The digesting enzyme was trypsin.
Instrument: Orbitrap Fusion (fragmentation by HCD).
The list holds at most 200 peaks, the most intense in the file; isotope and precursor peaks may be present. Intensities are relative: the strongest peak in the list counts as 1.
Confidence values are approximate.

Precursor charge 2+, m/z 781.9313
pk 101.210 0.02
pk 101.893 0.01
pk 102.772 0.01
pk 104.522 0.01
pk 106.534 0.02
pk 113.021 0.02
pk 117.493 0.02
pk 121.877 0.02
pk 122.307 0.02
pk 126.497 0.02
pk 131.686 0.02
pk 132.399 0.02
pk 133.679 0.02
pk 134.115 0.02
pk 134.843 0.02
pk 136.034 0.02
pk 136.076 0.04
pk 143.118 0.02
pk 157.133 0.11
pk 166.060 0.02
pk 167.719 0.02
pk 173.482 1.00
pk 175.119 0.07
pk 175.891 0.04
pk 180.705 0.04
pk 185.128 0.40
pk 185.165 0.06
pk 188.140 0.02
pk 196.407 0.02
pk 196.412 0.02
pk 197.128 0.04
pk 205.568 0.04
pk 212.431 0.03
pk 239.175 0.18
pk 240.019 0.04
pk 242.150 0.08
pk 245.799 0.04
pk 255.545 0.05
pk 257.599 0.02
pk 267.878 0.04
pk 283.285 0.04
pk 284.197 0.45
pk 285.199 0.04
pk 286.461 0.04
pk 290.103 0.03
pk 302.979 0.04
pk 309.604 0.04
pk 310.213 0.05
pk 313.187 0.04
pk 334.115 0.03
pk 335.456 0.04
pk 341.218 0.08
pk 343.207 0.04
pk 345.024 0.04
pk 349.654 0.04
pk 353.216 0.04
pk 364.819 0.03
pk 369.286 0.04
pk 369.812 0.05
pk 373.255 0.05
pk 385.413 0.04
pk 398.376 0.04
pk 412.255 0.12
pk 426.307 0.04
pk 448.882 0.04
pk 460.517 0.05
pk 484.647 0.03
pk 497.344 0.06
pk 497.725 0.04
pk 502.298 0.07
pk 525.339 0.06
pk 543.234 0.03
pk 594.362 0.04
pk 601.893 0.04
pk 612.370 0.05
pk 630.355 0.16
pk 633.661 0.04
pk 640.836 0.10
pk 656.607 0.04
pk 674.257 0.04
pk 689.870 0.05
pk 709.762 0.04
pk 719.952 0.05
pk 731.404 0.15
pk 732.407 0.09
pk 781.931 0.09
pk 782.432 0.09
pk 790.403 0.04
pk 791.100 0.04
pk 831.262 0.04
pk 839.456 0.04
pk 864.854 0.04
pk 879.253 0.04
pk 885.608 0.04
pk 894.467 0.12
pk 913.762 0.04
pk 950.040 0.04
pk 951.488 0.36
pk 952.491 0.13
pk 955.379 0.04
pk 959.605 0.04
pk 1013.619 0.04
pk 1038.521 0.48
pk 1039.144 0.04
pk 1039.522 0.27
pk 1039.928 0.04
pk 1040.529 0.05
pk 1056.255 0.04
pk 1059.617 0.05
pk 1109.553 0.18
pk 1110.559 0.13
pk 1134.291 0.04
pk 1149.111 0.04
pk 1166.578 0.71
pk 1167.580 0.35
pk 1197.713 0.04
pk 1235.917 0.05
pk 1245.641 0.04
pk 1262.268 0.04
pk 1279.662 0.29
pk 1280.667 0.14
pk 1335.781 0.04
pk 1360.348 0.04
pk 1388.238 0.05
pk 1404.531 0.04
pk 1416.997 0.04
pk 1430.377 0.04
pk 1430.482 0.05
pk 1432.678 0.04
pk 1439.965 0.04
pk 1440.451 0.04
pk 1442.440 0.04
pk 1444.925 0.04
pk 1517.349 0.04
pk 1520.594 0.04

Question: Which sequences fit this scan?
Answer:
  IAVLGASGYTGAEVVR, probability 0.99

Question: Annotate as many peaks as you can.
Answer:
ion	m/z
imm(Y)	136.08
a2	157.13
y1	175.12
b2	185.13
internal LGA	242.15
b3	284.20
b3 isotope	285.20
internal AVLG	341.22
y3	373.26
a6	497.34
y4	502.30
b6	525.34
b7-H2O	594.36
b7	612.37
y6	630.36
y14++	689.87
y7	731.40
y7 isotope	732.41
parent++	781.93
parent++ isotope	782.43
y8	894.47
y9	951.49
y9 isotope	952.49
y10	1038.52
y10 isotope	1039.52
y10 2nd isotope	1040.53
y11	1109.55
y11 isotope	1110.56
y12	1166.58
y12 isotope	1167.58
y13	1279.66
y13 isotope	1280.67

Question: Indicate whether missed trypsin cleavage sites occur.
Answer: There are none.